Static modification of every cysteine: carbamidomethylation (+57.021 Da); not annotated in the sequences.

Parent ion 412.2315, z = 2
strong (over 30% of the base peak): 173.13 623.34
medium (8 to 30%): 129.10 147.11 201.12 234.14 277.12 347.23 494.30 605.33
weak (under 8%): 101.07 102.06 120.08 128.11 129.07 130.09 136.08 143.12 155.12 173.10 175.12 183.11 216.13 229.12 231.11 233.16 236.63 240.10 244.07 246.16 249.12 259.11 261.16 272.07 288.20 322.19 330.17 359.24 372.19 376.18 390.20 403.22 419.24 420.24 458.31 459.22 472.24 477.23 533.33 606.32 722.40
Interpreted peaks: 147.11 = y1 +K, 234.14 = y2 +S, 347.23 = y3 +L, 494.30 = y4 +F, 623.34 = y5 +E, 722.40 = y6 +V, 201.12 = b2 +TV, 330.17 = b3 +E, 477.23 = b4 +F, 129.10 = y1-H2O, 130.09 = y1-NH3, 216.13 = y2-H2O, 605.33 = y5-H2O, 183.11 = b2-H2O, 459.22 = b4-H2O, 173.13 = a2, 403.22 = prec-H2O^2, 229.12 = internal-VE, 233.16 = internal-FL-CO, 249.12 = internal-EF-CO, 259.11 = internal-EF-H2O, 261.16 = internal-FL, 277.12 = internal-EF, 372.19 = internal-EFL-H2O, 376.18 = internal-VEF, 390.20 = internal-EFL, 102.06 = Imm-E, 120.08 = Imm-F
Putative peptide: TVEFLSK
Match confidence: 99%
Modifications: none
Intensity explained: 81%
Bonds covered: 6 of 6
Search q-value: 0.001
Protein match: Eukaryotic translation initiation factor 3 subunit M (eif3m, Q54KZ8)
Organism: Dictyostelium discoideum
Order not fixed by the main ion series: none

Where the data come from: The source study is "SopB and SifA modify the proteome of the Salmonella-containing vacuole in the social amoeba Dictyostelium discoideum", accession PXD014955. Organisms in this study: Dictyostelium discoideum and Salmonella enterica subsp. enterica serovar Typhimurium str. 14028S. Recorded for this sample: fraction: gel slice 6. Cleavage enzyme: trypsin. Fragmentation was carried out by HCD, with Q Exactive as the instrument.